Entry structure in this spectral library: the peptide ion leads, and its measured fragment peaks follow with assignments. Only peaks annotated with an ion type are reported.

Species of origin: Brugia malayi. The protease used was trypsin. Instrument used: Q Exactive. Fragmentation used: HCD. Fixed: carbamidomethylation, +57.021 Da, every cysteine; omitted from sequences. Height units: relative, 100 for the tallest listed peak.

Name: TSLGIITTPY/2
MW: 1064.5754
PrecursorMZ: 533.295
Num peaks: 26
136.08 11 imm Y
143.12 13 int. LG-28
161.09 7 a2
171.08 4 b2-18
171.11 11 int. LG
173.13 7 int. SL-28
182.08 4 y1
183.11 2 int. SL-18
189.09 8 b2
197.13 6 int. IT-18
199.11 3 int. TP
201.12 8 int. SL
215.14 4 int. IT
240.13 3 int. SLG-18
258.14 5 int. SLG
279.13 100 y2
284.16 6 b3-18
284.20 4 int. LGI
302.17 2 b3
341.18 7 b4-18
359.19 8 b4
362.17 3 y3-18
380.18 8 y3
444.28 5 a5
454.26 7 b5-18
472.27 6 b5
Assignment confidence: 0.99

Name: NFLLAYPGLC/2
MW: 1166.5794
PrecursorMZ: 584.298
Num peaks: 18
120.08 99 imm F
127.09 9 int. PG-28
133.04 21 imm C(cam)
136.08 51 imm Y
155.08 41 int. PG
179.05 100 y1
199.18 11 int. LL-28
227.17 8 int. LL
234.12 43 a2
261.16 13 int. FL
262.12 21 b2
268.16 24 int. PGL
292.13 16 y2
375.20 36 b3
446.21 60 y4
542.29 6 b5-17
559.32 9 b5
609.27 17 y5
Assignment confidence: 0.99